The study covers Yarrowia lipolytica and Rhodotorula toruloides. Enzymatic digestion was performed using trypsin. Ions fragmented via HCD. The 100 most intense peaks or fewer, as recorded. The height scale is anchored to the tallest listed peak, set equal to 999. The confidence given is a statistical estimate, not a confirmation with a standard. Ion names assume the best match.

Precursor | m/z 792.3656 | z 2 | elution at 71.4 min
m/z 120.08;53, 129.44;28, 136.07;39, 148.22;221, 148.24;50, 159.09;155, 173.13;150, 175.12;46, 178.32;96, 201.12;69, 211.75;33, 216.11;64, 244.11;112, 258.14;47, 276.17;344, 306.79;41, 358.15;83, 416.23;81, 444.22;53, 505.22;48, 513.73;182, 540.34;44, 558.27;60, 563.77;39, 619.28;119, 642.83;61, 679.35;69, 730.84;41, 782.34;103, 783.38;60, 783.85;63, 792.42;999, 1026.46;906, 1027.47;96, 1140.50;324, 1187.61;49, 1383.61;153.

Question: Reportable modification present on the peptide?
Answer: Modifications to report: none.

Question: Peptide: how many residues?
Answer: 13 residues in total.

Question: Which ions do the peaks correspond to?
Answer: y1 = 175.12, y2 = 276.17, y5 = 619.28, y6 = 782.34, y8 = 1026.46, y8^2 = 513.73, y9 = 1140.50, y11 = 1383.61, b2 = 201.12, b3 = 258.14, b4 = 444.22, b5 = 558.27, y8-NH3^2 = 505.22, a2 = 173.13, a4 = 416.23, precursor-NH3^2 = 783.85, int GW-CO = 216.11, int GW = 244.11, int GWN = 358.15, immonium F = 120.08, immonium Y = 136.07, immonium W = 159.09, y8 13C = 1027.47

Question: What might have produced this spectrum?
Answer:
1) SIGWNPFYNNDTR: 0.99